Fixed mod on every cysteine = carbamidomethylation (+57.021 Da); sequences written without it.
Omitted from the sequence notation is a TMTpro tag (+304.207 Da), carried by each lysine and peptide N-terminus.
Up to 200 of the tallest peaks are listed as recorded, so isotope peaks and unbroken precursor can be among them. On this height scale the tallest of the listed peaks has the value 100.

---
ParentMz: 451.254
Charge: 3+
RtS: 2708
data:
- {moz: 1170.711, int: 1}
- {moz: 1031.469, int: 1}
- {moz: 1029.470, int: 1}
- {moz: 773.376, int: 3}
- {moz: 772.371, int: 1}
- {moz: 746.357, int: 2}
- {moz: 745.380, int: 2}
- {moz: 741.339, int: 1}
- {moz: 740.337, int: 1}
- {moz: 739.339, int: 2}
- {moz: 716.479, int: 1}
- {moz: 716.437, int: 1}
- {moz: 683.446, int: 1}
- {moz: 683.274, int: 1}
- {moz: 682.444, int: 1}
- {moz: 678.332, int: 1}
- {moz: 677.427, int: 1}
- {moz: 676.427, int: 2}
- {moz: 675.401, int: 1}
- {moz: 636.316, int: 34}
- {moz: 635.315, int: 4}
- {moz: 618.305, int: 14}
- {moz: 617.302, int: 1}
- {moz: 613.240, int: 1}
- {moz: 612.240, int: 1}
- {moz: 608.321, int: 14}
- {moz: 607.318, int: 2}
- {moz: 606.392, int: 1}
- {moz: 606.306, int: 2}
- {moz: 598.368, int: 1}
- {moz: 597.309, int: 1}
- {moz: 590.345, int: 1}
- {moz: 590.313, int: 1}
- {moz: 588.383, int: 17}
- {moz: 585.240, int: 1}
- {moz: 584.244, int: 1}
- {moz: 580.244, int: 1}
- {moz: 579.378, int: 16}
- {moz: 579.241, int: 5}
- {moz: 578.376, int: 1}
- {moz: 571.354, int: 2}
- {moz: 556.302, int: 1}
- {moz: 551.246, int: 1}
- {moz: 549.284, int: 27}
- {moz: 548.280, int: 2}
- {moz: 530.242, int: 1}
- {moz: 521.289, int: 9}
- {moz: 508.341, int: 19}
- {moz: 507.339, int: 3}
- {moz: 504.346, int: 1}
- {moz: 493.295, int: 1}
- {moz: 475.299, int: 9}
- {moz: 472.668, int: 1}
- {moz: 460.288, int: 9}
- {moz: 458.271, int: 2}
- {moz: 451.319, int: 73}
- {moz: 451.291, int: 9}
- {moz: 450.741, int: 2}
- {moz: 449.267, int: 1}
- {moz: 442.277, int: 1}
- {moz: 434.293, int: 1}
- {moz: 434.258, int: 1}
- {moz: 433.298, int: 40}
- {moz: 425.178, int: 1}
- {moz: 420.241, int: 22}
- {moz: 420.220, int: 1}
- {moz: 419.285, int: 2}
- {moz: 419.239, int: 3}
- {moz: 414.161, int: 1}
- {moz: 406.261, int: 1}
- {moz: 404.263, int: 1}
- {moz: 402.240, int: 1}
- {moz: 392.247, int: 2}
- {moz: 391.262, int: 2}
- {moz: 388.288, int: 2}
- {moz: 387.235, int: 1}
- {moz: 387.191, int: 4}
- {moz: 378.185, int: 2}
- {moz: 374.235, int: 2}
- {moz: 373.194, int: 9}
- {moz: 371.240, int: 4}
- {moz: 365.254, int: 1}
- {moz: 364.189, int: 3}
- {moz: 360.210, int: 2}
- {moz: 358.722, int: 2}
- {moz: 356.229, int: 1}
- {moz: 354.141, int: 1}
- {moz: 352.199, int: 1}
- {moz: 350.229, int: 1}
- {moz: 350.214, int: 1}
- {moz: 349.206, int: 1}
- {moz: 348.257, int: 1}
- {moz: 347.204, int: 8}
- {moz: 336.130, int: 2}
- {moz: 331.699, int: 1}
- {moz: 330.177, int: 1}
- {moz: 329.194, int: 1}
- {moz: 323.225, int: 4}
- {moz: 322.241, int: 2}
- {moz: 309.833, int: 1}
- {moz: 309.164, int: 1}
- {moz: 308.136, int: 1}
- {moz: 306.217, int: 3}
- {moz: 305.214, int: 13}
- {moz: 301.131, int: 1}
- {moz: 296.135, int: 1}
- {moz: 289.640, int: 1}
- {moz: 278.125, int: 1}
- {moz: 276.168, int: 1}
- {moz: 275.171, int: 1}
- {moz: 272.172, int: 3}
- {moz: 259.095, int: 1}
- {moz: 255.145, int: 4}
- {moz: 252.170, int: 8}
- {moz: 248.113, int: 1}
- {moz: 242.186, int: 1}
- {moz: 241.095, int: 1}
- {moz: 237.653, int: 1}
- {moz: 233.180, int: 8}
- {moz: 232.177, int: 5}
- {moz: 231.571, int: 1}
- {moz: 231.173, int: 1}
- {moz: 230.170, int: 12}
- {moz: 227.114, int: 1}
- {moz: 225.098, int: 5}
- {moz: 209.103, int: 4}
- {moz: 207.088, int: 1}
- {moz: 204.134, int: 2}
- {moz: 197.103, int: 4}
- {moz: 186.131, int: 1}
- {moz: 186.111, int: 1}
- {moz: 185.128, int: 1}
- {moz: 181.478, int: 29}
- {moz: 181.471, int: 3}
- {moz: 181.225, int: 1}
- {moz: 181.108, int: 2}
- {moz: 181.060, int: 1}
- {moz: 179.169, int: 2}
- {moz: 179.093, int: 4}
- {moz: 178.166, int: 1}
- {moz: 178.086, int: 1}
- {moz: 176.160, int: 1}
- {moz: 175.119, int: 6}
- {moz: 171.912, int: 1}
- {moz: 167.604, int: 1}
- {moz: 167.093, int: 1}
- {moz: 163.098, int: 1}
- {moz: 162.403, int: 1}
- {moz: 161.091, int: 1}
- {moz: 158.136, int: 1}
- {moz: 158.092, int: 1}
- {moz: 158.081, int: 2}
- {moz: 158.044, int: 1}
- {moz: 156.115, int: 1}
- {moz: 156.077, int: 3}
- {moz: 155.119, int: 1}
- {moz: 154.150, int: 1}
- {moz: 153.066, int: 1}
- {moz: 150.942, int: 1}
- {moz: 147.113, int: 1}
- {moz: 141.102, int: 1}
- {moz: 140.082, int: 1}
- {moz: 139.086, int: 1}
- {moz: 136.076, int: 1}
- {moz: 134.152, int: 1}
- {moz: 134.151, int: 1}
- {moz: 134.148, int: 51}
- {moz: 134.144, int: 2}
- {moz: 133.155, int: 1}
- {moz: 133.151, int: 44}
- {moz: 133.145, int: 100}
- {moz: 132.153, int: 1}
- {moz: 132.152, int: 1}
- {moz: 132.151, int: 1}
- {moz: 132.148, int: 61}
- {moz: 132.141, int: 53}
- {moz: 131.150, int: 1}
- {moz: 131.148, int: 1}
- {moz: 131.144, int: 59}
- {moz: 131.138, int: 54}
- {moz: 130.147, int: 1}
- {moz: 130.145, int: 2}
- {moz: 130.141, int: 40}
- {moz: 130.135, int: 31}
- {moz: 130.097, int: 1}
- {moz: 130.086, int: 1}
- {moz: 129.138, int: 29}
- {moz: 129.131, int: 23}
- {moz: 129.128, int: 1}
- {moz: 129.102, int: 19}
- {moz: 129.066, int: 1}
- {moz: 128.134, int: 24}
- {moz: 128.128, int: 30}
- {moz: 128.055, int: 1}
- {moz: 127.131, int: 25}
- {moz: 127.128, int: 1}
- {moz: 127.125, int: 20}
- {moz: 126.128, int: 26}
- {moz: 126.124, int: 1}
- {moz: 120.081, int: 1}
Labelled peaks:
508.341	y2+ +GK
579.378	y3+ +A
716.437	y4+ +H
358.722	y4++
402.240	y5++ +S
420.241	b1+ +D
549.284	b2+ +E
636.316	b3+ +S
773.376	b4+ +H
387.191	b4++
434.293	y1-NH3+
618.305	b3-H2O+
378.185	b4-H2O++
392.247	a1+
521.289	a2+
608.321	a3+
745.380	a4+
278.125	int SHA-H2O
296.135	int SHA
336.130	int ESH-H2O
354.141	int ESH
425.178	int ESHA
305.214	intact tag
126.124	reporter
126.128	reporter
127.125	reporter
127.128	reporter
127.131	reporter
128.128	reporter
128.134	reporter
129.128	reporter
129.131	reporter
129.138	reporter
130.135	reporter
130.141	reporter
130.145	reporter
130.147	reporter
131.138	reporter
131.144	reporter
131.148	reporter
131.150	reporter
132.141	reporter
132.148	reporter
132.151	reporter
132.152	reporter
132.153	reporter
133.145	reporter
133.151	reporter
133.155	reporter
134.144	reporter
134.148	reporter
134.151	reporter
134.152	reporter
306.217	intact tag isotope
Interpretation: DESHAGK
Reliability: very likely
Could also be: n/a
Monoisotopic mass: 1350.7389 Da
Matched intensity: 66%
Cleavages seen: 5 of 6
Measured neutral mass: 1350.740 Da
Residues the ladder does not order: G6-K7

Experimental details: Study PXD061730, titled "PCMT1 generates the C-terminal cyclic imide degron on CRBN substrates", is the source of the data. Organisms in this study: Homo sapiens and Mus musculus. Sample details: run type: fraction series; material: hippocampus; tmt channels: wild type and Crbn knockout mice (4 each); fraction: 10. The protein sample was treated with trypsin for digestion. These are HCD spectra acquired on Orbitrap Eclipse.